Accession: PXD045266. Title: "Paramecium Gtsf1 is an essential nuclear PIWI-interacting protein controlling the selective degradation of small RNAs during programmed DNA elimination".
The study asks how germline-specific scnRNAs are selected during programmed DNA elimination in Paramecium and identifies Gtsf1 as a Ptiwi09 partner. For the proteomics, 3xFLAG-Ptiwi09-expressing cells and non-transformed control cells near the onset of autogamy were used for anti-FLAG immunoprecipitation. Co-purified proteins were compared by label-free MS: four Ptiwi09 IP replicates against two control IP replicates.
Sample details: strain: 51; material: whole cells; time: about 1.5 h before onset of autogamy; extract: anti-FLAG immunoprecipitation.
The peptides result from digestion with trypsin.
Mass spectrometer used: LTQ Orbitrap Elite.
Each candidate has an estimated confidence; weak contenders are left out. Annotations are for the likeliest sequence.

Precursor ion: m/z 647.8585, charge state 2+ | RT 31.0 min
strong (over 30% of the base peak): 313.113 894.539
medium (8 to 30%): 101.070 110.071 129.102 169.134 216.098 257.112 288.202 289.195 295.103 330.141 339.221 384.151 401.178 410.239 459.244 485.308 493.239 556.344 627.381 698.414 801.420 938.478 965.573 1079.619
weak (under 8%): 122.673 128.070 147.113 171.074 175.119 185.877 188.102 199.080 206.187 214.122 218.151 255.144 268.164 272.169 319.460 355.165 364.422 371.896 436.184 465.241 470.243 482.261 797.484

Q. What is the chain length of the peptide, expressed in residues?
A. Its length is 14 residues.

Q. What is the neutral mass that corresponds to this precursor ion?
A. Computed: 1293.702 Da. Method: (m/z − 1.00728) × 2.

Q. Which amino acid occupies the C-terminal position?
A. Lysine [K].

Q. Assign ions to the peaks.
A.
a1	101.070
y1-H2O	129.102
y1	147.113
a2	188.102
b2	216.098
y2	218.151
int. APV	268.164
b3-NH3	313.113
b3	330.141
b4-NH3	384.151
b4	401.178
int. PVAAA	410.239
y5	485.308
y6	556.344
y7	627.381
y8	698.414
y9	797.484
y10	894.539
y11	965.573
y12	1079.619

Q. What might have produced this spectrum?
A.
1. QSNAPVAAAPVAAK | 99%

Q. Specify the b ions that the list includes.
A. b2, b3 and b4.